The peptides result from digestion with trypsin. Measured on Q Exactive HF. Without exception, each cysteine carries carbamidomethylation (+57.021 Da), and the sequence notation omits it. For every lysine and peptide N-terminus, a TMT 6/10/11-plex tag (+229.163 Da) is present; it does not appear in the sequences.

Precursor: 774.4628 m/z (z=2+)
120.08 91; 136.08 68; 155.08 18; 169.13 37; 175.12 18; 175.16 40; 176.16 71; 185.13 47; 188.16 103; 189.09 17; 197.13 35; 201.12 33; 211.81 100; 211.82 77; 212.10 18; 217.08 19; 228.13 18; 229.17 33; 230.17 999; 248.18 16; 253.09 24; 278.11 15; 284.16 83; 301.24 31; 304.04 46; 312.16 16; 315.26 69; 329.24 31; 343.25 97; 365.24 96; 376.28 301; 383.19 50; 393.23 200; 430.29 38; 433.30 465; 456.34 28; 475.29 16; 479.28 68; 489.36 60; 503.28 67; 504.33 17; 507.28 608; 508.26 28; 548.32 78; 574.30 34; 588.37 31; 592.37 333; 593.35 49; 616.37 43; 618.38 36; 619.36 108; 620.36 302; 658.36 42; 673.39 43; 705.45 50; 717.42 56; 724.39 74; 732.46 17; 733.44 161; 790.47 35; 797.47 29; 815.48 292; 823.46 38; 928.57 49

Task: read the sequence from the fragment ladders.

The precursor appears at m/z 774.4628 with charge 2+; its neutral mass is 1546.911 Da.

Here is the y series, read from the C-terminus and starting from water plus a proton (19.018):
y1 376.28: +357.26 = K(+229.16)
y2 433.30: +57.02 = G
y3 548.32: +115.02 = D
y4 619.36: +71.04 = A
y6 815.48: +196.12 = a gap that fits P + V (order open)
y7 928.57: +113.09 = L/I
Subtracting the last y ion from MH+: 619.35 = a gap of unknown composition

b series, N-terminal end first, starting from the mass of a proton (1.007):
b1 393.23: +392.22 = Y with the terminal +229.16
b2 507.28: +114.05 = N
b3 620.36: +113.08 = L/I
b4 733.44: +113.08 = L/I

These steps get as far as YNLL[196.12]ADGK, leaving the gaps open. Leu and Ile weigh the same, so both are written L.

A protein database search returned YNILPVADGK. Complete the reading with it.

196.12 Da is PV, whose residues add up to 196.121.
Its calculated mass is 1546.912 Da, and the precursor gives 1546.911.

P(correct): 0.99
Explained peaks:
y1	376.28
y2	433.30
y3	548.32
y4	619.36
y6	815.48
y7	928.57
b1	393.23
b2	507.28
b3	620.36
b4	733.44
y6-H2O	797.47
a1	365.24
a2	479.28
a3	592.37
a4	705.45
internal PV-CO	169.13
internal PV	197.13
internal NI	228.13
internal PVAD	383.19
immonium Y	136.08
cleaved tag	230.17